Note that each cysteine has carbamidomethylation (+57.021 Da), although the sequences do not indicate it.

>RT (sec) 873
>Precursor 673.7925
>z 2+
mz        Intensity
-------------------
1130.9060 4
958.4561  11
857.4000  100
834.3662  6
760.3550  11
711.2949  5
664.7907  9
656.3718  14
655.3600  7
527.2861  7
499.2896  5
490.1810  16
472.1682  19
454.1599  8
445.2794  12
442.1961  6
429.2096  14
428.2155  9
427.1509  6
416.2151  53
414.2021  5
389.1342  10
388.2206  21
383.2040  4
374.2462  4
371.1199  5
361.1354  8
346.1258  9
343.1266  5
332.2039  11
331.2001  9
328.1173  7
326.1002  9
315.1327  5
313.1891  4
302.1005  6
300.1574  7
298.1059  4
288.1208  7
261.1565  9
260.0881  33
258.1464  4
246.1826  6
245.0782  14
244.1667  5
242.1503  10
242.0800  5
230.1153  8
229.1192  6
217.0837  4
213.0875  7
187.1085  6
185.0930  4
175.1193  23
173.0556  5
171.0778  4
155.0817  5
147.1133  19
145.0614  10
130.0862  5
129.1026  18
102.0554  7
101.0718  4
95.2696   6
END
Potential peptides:
1. SGDETPGSEAPGDK (confidence 99%)
PTMs: none; Chemical formula: C53H83N15O26; Cleavages seen: 7 of 13; Order not shown by the fragments: S1-G2, G7-A10, P11-D13
Marked peaks: 857.4000 is y9, 416.2151 is y4, 260.0881 is b3, 472.1682 is b5-H2O, 147.1133 is y1, 129.1026 is y1-H2O, 490.1810 is b5, 245.0782 is internal-DE, 429.2096 is y9++, 958.4561 is y10, 760.3550 is y8, 145.0614 is b2, 389.1342 is b4, 346.1258 is internal-DET, 664.7907 is prec-H2O++, 361.1354 is a4, 288.1208 is internal-SEA, 328.1173 is internal-DET-H2O, 102.0554 is immonium E, 442.1961 is internal-PGSEA, 302.1005 is internal-GDE, 155.0817 is internal-PG, 242.0800 is b3-H2O, 173.0556 is internal-GD, 371.1199 is b4-H2O, 130.0862 is y1-NH3, 217.0837 is internal-SE

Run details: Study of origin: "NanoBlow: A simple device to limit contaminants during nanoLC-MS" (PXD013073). In terms of species, the sample is from Mus musculus. The study tests a simple gas-curtain device (NanoBlow) that keeps contaminant ions out of the mass spectrometer inlet during nanoLC-MS. A mouse brain tryptic digest was injected repeatedly at two peptide loads to follow contaminant build-up and peptide identifications over many injections. The sample: material: brain tryptic digest; dose: 100 ng peptide injected. Proteins were proteolysed with trypsin. Setup: Q Exactive, HCD.